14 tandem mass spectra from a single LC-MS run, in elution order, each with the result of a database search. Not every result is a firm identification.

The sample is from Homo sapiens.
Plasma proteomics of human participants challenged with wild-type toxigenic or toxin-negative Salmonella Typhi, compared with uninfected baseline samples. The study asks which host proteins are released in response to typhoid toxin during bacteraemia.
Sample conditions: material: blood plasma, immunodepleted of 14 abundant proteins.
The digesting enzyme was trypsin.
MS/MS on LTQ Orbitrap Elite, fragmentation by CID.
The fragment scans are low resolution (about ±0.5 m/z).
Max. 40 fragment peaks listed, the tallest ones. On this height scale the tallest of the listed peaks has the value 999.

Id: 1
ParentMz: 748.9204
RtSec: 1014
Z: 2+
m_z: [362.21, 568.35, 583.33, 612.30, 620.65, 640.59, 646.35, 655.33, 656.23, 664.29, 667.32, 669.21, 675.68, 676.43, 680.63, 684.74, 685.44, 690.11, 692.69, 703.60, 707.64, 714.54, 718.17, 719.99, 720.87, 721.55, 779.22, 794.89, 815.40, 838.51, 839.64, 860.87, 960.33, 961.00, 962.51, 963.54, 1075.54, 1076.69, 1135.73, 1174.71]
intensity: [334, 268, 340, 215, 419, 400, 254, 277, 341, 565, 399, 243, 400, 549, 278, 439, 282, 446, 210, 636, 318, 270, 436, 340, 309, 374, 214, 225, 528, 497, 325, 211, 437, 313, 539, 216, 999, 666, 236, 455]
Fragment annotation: 362.21 y3, 568.35 b10 2+, 815.40 y7, 838.51 b7, 839.64 b7 isotope, 962.51 y8, 963.54 y8 isotope, 1075.54 y9, 1076.69 y9 isotope, 1135.73 b10, 1174.71 y10
Top candidate: KGHVLFRPTVSQQ
Certainty: 99%
Mass error: +0.2 ppm | From protein: Inter-alpha-trypsin inhibitor heavy chain H1 (ITIH1, P19827) | Specificity: one end was not made by the enzyme | Residues whose order the peaks leave open: K1-H3, P8-V10, S11-Q13

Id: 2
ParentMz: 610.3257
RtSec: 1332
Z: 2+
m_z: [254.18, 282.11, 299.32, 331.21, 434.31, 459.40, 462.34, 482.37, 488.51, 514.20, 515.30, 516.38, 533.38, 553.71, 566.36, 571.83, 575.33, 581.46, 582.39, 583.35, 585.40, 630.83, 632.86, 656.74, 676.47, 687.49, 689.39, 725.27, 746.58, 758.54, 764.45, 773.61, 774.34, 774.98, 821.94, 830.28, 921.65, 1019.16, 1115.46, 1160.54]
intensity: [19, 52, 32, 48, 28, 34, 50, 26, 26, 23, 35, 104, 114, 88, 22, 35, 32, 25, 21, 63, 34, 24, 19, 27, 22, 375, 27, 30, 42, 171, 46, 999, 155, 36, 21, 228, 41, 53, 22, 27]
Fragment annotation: 282.11 b3-NH3, 299.32 b3, 331.21 y2, 434.31 a4, 462.34 b4, 515.30 b5-H2O, 516.38 b5-NH3, 533.38 b5, 553.71 y10 2+, 583.35 y5-NH3, 687.49 y6, 758.54 y7, 921.65 y8
Top candidate: LGQYASPTAK[Formyl]R
Certainty: 80%
Runners-up: LGQYASPT[Formyl]AKR [5%]

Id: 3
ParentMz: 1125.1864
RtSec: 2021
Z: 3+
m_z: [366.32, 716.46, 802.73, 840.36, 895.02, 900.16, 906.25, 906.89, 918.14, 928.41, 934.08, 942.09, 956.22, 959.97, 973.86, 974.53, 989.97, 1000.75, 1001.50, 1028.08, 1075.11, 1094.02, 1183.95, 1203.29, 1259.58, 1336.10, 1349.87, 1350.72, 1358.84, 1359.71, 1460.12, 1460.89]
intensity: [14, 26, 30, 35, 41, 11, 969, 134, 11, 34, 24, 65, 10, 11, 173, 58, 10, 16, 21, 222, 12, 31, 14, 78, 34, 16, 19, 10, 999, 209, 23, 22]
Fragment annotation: 895.02 y16-H2O 2+, 906.25 y26 3+, 973.86 y28 3+, 974.53 y9-NH3, 1358.84 b14 or y26 2+, 1460.12 y28 2+
Top candidate: ETSHTTAAATGRSSHADAREC[Carbamidomethyl]AISTQAEQEAK isolated at M+1
Certainty: 25%

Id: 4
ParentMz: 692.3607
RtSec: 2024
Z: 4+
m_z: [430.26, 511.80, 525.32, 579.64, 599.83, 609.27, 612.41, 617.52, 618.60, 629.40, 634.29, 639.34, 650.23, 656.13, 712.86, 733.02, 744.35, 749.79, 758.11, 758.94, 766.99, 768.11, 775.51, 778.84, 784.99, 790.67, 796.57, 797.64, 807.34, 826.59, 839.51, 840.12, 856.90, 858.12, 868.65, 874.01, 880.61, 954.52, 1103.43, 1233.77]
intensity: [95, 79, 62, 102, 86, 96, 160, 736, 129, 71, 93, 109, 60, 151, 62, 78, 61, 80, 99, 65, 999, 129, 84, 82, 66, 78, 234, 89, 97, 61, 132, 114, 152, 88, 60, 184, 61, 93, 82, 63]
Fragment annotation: 430.26 y4, 511.80 y15 3+, 617.52 b10 2+, 629.40 y6, 758.11 b13 2+ or y15-H2O 2+, 766.99 y15 2+, 796.57 y22 3+, 807.34 b14 2+, 839.51 y23 3+, 856.90 b15 2+, 874.01 b24 3+, 954.52 y9, 1233.77 b10
Top candidate: YSKNILDRQDPPSVVVTSHQAPGEK isolated at M+1
Certainty: 90%
From protein: Zinc-alpha-2-glycoprotein (AZGP1, P25311) | Residues whose order the peaks leave open: Y1-S2, N4-D10, P11-V14, T17-H19, Q20-A21, P22-E24

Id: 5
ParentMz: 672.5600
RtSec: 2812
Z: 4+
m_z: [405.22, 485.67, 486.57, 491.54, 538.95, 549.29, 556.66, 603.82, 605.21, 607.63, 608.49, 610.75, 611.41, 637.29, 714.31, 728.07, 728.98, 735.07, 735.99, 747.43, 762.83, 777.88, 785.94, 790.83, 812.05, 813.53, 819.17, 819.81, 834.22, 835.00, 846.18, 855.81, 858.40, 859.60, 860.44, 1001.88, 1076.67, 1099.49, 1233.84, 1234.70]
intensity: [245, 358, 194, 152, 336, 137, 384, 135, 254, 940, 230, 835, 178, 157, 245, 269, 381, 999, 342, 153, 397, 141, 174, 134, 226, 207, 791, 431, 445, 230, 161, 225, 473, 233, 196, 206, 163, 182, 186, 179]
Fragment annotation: 485.67 y12 3+, 538.95 y9 2+, 549.29 y4, 556.66 y14 3+, 610.75 y15 3+, 728.07 y12 2+, 728.98 b12-H2O 2+ or y18-H2O 3+, 735.07 y18 3+, 834.22 y14 2+, 858.40 b7, 1001.88 b17 2+, 1076.67 y9
Top candidate: C[Pyro-carbamidomethyl]TLKPC[Carbamidomethyl]DYPDIKHGGLYHENMR
Certainty: 35%

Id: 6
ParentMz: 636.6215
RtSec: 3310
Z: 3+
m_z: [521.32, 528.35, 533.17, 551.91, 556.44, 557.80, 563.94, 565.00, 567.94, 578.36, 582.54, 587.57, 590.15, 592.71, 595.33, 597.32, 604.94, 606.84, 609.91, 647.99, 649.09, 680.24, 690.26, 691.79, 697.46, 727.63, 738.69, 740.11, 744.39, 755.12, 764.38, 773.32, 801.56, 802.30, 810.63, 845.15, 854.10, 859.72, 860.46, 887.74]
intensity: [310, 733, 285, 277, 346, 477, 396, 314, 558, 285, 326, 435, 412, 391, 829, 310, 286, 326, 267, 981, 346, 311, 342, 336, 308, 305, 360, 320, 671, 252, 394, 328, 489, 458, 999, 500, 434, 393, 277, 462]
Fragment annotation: 528.35 y5, 567.94 y10 2+, 582.54 b10 2+, 647.99 y11 2+, 690.26 b12 2+, 697.46 y12 2+, 744.39 y7, 773.32 b7, 810.63 y14 2+, 854.10 y15 2+, 859.72 b15 2+
Top candidate: AESPEVC[Carbamidomethyl]FNEESPKIGN isolated at M+1
Certainty: 99%
From protein: Afamin (AFM, P43652) | Residues whose order the peaks leave open: A1-E2, P4-E5, F8-E10, E11-S12, P13-I15, G16-N17

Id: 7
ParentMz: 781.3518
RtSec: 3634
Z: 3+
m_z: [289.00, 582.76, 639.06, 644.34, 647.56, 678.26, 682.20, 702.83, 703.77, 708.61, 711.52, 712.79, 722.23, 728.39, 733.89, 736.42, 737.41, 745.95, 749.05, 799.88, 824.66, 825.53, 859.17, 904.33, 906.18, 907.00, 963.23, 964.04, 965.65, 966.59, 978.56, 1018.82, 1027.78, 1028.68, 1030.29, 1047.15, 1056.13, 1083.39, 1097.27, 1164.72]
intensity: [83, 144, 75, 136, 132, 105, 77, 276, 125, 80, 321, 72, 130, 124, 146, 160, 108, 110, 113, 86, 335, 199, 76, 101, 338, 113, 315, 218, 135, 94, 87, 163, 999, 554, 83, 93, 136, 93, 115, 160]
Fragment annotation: 289.00 b2, 582.76 y10 2+, 647.56 y11 2+, 678.26 b5-NH3, 711.52 y12 2+, 728.39 y18 3+, 736.42 y6, 824.66 y14 2+, 904.33 b7-NH3, 906.18 y15 2+, 963.23 y16 2+, 978.56 y8, 1027.78 y17 2+, 1047.15 b17-H2O 2+, 1056.13 b17 2+, 1164.72 y10
Top candidate: C[Carbamidomethyl]QENYLIQEGEEITC[Carbamidomethyl]KDGR
Certainty: 99%
Mass error: +0.9 ppm | From protein: Complement factor H (CFH, P08603) | Specificity: one end was not made by the enzyme | Residues whose order the peaks leave open: G10-E11, E12-I13, T14-D17, G18-R19

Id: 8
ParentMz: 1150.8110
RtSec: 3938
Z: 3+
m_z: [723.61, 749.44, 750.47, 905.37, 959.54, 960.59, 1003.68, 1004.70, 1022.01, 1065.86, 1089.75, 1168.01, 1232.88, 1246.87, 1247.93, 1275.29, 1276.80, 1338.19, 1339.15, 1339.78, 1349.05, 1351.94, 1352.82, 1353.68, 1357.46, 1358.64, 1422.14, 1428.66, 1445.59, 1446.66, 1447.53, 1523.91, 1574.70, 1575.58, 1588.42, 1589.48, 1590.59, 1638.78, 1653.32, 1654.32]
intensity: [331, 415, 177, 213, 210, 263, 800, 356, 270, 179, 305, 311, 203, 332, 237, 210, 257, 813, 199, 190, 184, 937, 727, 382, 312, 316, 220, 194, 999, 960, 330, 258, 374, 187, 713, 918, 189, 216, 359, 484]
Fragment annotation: 723.61 y12 2+ or b12 2+, 749.44 y6, 750.47 y6 isotope, 905.37 y23 3+, 959.54 y8, 1003.68 y17 2+ or b17 2+, 1089.75 y19 2+, 1168.01 y20 2+, 1246.87 b21 2+, 1351.94 b23 2+, 1357.46 y23 2+, 1358.64 y11, 1428.66 y12-NH3, 1445.59 y12 or b12, 1523.91 b26 2+, 1574.70 y13, 1575.58 y13 isotope, 1588.42 b27 2+, 1654.32 y28 2+
Top candidate: C[Pyro-carbamidomethyl]NMGYEYSERGDAVC[Carbamidomethyl]TESGWRPLPSC[Carbamidomethyl]EEK
Certainty: 35%

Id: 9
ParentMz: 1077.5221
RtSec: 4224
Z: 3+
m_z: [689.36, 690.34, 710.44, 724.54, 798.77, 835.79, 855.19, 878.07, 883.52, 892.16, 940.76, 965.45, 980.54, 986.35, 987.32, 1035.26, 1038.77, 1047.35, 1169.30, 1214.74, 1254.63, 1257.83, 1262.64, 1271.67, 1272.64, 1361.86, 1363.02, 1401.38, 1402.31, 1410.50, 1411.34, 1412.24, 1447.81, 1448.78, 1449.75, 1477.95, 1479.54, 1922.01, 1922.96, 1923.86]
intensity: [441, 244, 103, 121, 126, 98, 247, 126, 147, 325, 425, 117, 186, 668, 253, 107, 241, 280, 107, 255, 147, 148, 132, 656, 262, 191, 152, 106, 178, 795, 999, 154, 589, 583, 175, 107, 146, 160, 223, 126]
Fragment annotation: 689.36 y6, 690.34 y6 isotope, 724.54 y13 2+, 835.79 b14 2+, 892.16 b15 2+, 940.76 b16 2+ or y25 3+, 965.45 b8, 986.35 y26 3+, 1214.74 b21 2+, 1361.86 y24 2+, 1401.38 y25-H2O 2+, 1410.50 y25 2+, 1447.81 y13, 1448.78 y13 isotope
Top candidate: WSHPPSC[Carbamidomethyl]IKTDC[Carbamidomethyl]LSLPSFENAIPMGEKK isolated at M+1
Certainty: 85%
From protein: Complement factor H (CFH, P08603) | Residues whose order the peaks leave open: W1-S2, P5-I8, K9-S14, P16-A21, P23-K28

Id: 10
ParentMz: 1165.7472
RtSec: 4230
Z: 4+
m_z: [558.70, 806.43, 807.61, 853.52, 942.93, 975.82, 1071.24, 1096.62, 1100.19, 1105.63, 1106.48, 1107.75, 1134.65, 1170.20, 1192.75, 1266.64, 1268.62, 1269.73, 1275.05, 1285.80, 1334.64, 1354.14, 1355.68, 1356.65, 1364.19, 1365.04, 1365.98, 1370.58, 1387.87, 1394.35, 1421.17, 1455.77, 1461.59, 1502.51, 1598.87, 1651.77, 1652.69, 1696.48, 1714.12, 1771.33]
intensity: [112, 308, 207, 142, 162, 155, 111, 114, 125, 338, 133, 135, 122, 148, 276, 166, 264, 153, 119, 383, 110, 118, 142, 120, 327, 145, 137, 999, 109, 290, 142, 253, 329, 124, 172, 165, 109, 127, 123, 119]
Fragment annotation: 806.43 y7, 807.61 y7 isotope, 1100.19 y28 3+, 1105.63 y10, 1107.75 b19 2+, 1268.62 y11, 1269.73 y11 isotope, 1285.80 b33 3+, 1370.58 y35 3+, 1394.35 y36 3+, 1461.59 y38 3+ or b13-NH3, 1714.12 y29 2+
Top candidate: MFTTAPDQVDKEDEDFQESNKMHSMN[Deamidated]GFMYGNQPGLTMC[Carbamidomethyl]K
Certainty: 40%
Runners-up: MFTTAPDQVDKEDEDFQESNKMHSMNGFMYGNQPGLTMC[Carbamidomethyl]K isolated at M+1 [35%]; MFTTAPDQVDKEDEDFQESN[Deamidated]KMHSMNGFMYGNQPGLTMC[Carbamidomethyl]K [5%]

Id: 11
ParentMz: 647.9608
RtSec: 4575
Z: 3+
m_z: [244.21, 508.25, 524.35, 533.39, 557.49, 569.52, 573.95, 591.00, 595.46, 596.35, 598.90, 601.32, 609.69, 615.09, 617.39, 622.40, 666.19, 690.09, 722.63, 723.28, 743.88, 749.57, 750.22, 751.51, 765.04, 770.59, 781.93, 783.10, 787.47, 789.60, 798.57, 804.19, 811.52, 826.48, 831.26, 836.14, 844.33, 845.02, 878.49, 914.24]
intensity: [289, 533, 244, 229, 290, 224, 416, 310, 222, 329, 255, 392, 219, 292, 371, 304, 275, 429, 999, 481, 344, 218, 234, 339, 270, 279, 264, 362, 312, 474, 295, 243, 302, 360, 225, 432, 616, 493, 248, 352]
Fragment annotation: 596.35 b9 2+, 622.40 y5, 723.28 y11 2+, 751.51 y6, 787.47 y12 2+, 798.57 b12 2+, 844.33 y13 2+
Top candidate: [Formyl]-ILNEMRDQYEQM[Oxidation]AEK
Certainty: 80%

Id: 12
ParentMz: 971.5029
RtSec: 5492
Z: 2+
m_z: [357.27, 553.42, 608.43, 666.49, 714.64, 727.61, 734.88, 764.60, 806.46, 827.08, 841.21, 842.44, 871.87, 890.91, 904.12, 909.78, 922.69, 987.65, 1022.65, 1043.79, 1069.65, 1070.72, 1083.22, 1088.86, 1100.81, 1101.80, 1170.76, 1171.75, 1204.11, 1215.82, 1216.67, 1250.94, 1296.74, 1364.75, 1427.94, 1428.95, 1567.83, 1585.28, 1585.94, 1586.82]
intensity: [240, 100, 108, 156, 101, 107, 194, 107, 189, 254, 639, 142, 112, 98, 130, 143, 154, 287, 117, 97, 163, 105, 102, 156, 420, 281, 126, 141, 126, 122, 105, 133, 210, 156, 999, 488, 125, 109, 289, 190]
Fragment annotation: 357.27 y3, 608.43 y11 2+, 714.64 y13 2+, 727.61 b6, 827.08 y15 2+, 987.65 y9, 1100.81 y10, 1101.80 y10 isotope, 1215.82 y11, 1216.67 y11 isotope, 1427.94 y13, 1428.95 y13 isotope, 1567.83 b14-H2O, 1585.94 b14, 1586.82 b14 isotope
Top candidate: [Formyl]-TC[Carbamidomethyl]PKPDDLPFSTVVPLK
Certainty: 35%

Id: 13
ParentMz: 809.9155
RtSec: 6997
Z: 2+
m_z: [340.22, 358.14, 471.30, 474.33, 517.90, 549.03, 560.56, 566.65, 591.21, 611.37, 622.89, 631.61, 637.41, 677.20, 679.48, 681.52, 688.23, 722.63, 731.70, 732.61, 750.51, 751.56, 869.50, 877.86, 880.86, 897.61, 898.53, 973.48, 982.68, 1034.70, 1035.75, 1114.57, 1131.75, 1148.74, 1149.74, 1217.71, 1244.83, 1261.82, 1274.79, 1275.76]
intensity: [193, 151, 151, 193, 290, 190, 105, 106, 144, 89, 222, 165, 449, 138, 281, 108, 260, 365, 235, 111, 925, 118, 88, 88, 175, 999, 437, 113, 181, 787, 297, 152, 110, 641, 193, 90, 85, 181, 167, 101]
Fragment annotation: 340.22 b3-H2O, 358.14 b3, 471.30 b4, 474.33 y4, 517.90 y8 2+, 631.61 y10 2+, 637.41 y5, 688.23 y11 2+, 722.63 b6 or y12-H2O 2+, 731.70 y12 2+, 750.51 y6, 751.56 y6 isotope, 869.50 b7, 897.61 y7, 898.53 y7 isotope, 982.68 b8, 1034.70 y8, 1035.75 y8 isotope, 1131.75 y9-NH3, 1148.74 y9, 1149.74 y9 isotope, 1244.83 y10-NH3, 1261.82 y10, 1274.79 b10, 1275.76 b10 isotope
Top candidate: [Formyl]-ESLLNHFLYEVAR
Certainty: 90%
Mass error: +0.8 ppm | From protein: Afamin (AFM, P43652) | Residues whose order the peaks leave open: V11-R13

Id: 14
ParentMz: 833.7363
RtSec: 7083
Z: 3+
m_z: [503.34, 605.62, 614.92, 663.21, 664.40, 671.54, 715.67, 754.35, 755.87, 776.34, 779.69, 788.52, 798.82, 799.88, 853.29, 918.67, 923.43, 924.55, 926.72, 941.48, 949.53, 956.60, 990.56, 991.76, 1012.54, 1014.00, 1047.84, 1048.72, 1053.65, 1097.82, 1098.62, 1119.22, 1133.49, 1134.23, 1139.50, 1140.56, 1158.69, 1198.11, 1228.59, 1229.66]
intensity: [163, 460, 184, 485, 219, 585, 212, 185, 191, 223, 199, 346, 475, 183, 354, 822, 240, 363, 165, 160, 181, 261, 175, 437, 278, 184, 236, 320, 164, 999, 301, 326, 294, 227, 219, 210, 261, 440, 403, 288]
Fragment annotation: 614.92 b10 2+, 671.54 b11 2+, 956.60 y9, 991.76 b17 2+, 1012.54 b8, 1053.65 y10-H2O, 1097.82 b19 2+, 1133.49 b20 2+, 1158.69 y11, 1228.59 b10, 1229.66 b10 isotope
Top candidate: [Formyl]-SWVPHTFESELSDPVELLVAES
Certainty: 30%
Runners-up: S[Formyl]WVPHTFESELSDPVELLVAES [5%]